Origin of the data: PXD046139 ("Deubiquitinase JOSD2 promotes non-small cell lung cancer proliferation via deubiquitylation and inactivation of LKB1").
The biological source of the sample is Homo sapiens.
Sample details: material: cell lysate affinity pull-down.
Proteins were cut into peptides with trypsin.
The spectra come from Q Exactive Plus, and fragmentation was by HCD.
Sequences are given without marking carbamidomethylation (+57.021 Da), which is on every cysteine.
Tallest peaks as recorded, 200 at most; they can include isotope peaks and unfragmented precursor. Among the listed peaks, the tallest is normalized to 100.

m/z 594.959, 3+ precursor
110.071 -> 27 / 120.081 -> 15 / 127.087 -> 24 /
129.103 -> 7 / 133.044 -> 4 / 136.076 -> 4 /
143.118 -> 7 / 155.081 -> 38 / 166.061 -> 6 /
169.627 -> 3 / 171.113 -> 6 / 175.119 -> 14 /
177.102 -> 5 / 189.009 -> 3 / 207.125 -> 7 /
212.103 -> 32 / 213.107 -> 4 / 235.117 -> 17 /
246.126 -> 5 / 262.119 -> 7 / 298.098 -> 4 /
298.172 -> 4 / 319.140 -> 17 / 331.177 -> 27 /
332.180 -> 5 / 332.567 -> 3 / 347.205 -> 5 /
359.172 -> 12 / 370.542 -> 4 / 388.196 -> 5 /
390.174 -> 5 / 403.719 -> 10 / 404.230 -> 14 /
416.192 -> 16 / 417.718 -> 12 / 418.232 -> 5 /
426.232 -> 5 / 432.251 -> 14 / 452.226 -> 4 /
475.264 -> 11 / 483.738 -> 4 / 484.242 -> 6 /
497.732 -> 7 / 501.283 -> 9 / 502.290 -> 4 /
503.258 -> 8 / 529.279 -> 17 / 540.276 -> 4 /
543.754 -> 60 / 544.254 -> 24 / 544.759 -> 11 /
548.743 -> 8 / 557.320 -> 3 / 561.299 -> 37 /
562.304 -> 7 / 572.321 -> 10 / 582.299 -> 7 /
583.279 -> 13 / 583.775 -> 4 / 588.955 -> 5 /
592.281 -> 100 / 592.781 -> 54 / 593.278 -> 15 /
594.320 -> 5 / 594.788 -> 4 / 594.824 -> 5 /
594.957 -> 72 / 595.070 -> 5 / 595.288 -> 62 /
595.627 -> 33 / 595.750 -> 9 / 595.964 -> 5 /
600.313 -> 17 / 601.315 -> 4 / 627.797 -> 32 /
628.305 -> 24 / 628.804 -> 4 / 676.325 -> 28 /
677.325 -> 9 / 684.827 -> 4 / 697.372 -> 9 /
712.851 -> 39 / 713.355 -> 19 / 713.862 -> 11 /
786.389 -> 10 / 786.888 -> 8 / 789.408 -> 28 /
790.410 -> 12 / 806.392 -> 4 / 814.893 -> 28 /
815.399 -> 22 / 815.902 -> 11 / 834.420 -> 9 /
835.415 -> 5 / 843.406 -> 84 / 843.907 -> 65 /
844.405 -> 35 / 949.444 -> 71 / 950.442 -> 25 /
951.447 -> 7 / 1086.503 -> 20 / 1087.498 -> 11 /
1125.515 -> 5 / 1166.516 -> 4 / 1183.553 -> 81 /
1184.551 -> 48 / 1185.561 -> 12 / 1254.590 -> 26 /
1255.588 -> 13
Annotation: {"175.119": "y1 +R", "432.251": "y4 +GTV", "561.299": "y5 +E", "676.325": "y6 +D", "789.408": "y7 +L", "949.444": "y8 +C", "1086.503": "y9 +H", "543.754": "y9++", "1183.553": "y10 +P", "592.281": "y10++", "1254.590": "y11 +A", "627.797": "y11++", "712.851": "y13++ +GI", "786.389": "y14++ +F", "814.893": "y15++ +G", "843.406": "y16++ +G", "155.081": "b2 +PG", "212.103": "b3 +G", "359.172": "b4 +F", "416.192": "b5 +G", "529.279": "b6 +I", "600.313": "b7 +A", "697.372": "b8 +P", "834.420": "b9 +H", "417.718": "b9++", "497.732": "b10++ +C", "1166.516": "y10-NH3", "583.279": "y10-H2O++", "806.392": "y15-NH3++", "582.299": "b7-H2O", "127.087": "a2", "331.177": "a4", "388.196": "a5", "501.283": "a6", "572.321": "a7", "588.955": "p-H2O+++", "594.957": "p+++", "143.118": "internal GI-CO", "171.113": "internal GI", "207.125": "internal PH-CO", "235.117": "internal PH", "262.119": "internal GGF", "298.098": "internal HC", "319.140": "internal GGFG", "110.071": "immonium H", "120.081": "immonium F", "133.044": "immonium C(cam)", "213.107": "b3 isotope", "332.180": "a4 isotope", "502.290": "a6 isotope", "544.254": "y9++ isotope", "544.759": "y9++ 2nd isotope", "562.304": "y5 isotope", "583.775": "y10-H2O++ isotope", "592.781": "y10++ isotope", "593.278": "y10++ 2nd isotope", "595.288": "p+++ isotope", "595.627": "p+++ 2nd isotope", "595.964": "p+++ 3rd isotope", "601.315": "b7 isotope", "677.325": "y6 isotope", "713.355": "y13++ isotope", "713.862": "y13++ 2nd isotope", "786.888": "y14++ isotope", "790.410": "y7 isotope", "815.399": "y15++ isotope", "815.902": "y15++ 2nd isotope", "843.907": "y16++ isotope", "844.405": "y16++ 2nd isotope", "950.442": "y8 isotope", "951.447": "y8 2nd isotope", "1087.498": "y9 isotope", "1184.551": "y10 isotope", "1185.561": "y10 2nd isotope", "1255.588": "y11 isotope"}
Best hit: PGGFGIAPHCLDEGTVR
Certainty: near certain
Elemental formula: C77H119N23O24S | Calculated monoisotopic mass: 1781.8519 Da | Explained intensity: 89% | Cleavages seen: 14 of 16 | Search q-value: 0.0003 | Protein match: Centromere protein V (CENPV, Q7Z7K6) | Location: 231-247 | Organism: Homo sapiens | Neutral mass: 1781.855 Da | Peptide ends: one end was not made by the enzyme | Residues whose order the peaks leave open: G14-V16